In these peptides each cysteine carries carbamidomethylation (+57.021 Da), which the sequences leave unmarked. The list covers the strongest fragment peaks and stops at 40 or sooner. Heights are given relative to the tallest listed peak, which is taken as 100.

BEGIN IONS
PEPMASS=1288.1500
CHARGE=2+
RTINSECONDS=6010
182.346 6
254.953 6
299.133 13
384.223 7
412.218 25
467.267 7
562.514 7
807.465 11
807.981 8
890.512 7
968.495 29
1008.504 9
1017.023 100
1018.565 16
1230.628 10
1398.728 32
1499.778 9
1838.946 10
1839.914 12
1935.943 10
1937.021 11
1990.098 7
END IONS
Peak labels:
890.51: y8
1018.57: y9
1398.73: y13
1499.78: y14
1838.95: y17
968.50: y18++
1017.02: y19++
299.13: b3
412.22: b4
1008.50: y19-NH3++
384.22: a4
Top candidate: PSNLMPPPNQTPAPDQPFALSTVR
Conf.: 90%
Not ruled out: none close
Elemental formula: C114H179N31O35S | Error: -1.8 ppm | Intensity explained: 73% | Cleavages seen: 9 of 23 | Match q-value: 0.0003 | Protein match: Holocytochrome c-type synthase (HCCS, P53701) | Position in protein: 81-104 | Taxon: Homo sapiens | Precursor neutral mass: 2574.285 Da | Peptide ends: one end was not made by the enzyme

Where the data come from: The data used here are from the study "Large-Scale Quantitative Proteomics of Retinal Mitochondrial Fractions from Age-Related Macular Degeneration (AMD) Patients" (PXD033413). Sample origin: Homo sapiens. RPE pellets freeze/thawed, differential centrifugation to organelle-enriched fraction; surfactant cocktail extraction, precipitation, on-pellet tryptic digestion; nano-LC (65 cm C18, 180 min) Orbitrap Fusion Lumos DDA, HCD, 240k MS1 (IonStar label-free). Proteins were subjected to digestion with trypsin. Tandem mass spectra were obtained on Orbitrap Fusion Lumos.